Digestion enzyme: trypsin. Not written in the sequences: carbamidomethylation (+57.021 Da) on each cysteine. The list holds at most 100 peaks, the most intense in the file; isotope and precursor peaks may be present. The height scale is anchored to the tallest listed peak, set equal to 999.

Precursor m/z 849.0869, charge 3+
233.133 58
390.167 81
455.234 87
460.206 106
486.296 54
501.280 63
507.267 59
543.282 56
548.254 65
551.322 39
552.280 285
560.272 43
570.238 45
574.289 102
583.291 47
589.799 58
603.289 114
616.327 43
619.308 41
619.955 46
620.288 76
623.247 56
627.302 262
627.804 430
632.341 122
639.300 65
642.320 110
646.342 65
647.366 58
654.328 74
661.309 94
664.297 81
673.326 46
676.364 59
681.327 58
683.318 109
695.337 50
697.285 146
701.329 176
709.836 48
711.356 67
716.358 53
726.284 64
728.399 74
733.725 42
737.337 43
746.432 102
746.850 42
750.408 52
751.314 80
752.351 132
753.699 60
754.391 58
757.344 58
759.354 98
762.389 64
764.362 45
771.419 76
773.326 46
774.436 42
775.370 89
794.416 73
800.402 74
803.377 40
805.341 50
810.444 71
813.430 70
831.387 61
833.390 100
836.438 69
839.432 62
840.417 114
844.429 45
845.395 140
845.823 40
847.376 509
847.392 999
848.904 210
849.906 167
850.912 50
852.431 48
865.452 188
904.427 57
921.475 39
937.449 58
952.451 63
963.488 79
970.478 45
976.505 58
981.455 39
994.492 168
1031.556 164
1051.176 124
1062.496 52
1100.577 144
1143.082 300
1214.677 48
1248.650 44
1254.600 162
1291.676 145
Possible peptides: {"PYPFKLPDLGYPYEALEPHIDA": 0.90}
Theoretical neutral mass: 2544.2577 Da | Error: -7.4 ppm | Matched intensity: 25% | Cleavages seen: 9 of 21 | Precursor neutral mass: 2544.239 Da
Marked peaks:
233.13 → a2
390.17 → int(PYE)
455.23 → y4
552.28 → y5
574.29 → int(PYEAL)
616.33 → b5-17
627.80 → y11(2+)
646.34 → b11(2+)
681.33 → y6
728.40 → b6-18
746.43 → b6
762.39 → y20(3+)
794.42 → y7
865.45 → y8
976.51 → y9-18
994.49 → y9
1143.08 → y20(2+)
1254.60 → y11
1291.68 → b11